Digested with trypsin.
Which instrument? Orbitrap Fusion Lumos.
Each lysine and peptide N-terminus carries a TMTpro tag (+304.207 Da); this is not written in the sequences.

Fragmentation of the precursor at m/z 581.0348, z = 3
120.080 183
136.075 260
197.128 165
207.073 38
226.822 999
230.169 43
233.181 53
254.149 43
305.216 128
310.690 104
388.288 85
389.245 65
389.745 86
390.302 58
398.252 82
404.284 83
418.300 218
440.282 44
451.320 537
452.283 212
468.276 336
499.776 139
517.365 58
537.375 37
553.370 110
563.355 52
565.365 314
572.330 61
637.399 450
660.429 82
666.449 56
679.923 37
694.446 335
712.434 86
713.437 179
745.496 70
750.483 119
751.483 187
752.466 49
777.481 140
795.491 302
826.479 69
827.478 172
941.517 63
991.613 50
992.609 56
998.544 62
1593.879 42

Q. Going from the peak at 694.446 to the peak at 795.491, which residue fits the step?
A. The residue mass of threonine (T) is 101.048, which matches the gap of 101.045.

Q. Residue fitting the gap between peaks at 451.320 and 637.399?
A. The gap amounts to 186.079; the matching residue is tryptophan (W) at residue mass 186.079.

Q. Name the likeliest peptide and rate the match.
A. YILTPVLWK
Est. probability: 99%

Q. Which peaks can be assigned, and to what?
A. 451.320 y1, 637.399 y2, 468.276 b1, 694.446 b3, 795.491 b4, 136.075 immonium Y, 197.128 int PV, 777.481 b4-H2O, 305.216 tag ion, 750.483 y3, 553.370 a2, 310.690 y2-NH3++, 666.449 a3, 992.609 b6 isotope, 563.355 b2-H2O, 991.613 b6, 440.282 a1